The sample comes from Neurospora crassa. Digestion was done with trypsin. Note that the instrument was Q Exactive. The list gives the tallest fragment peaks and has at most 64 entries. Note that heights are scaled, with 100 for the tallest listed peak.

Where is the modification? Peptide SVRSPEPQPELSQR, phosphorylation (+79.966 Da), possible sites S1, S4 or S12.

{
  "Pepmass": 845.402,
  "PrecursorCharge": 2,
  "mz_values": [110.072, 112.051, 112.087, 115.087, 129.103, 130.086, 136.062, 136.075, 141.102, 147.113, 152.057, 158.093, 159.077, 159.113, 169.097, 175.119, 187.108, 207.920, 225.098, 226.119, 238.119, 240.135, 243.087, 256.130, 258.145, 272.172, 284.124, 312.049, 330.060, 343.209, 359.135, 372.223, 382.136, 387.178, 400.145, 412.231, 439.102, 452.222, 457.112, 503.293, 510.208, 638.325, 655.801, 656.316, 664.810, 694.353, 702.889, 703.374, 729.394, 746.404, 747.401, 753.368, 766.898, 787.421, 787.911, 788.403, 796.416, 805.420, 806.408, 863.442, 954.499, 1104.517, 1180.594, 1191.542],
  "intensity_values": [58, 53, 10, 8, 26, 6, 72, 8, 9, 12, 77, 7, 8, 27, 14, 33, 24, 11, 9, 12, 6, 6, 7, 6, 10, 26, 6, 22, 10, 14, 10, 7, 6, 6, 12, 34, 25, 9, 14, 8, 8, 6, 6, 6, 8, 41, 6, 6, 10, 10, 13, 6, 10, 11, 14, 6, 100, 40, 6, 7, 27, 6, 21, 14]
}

The modification resides on S4; written in full, SVRS[Phospho]PEPQPELSQR. The signal assigned to b2 at 187.108 and b3 at 343.209 is compatible with S4 and not with S1. Ion(s) y6 at 729.394, y8 at 954.499 and y10 at 1180.594: match for S4, no match for S12.

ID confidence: confident
Fragment matches:
R-NH3 immonium 112.087
y1-NH3 158.093
a2 159.113
b2-H2O 169.097
y1 175.119
b2 187.108
b3 343.209
b4-H3PO4 412.231
y4 503.293
b4 510.208
b6-H3PO4 638.325
y6 729.394
precursor-H3PO4^2+ 796.416
b8-H3PO4 863.442
y8 954.499
y10 1180.594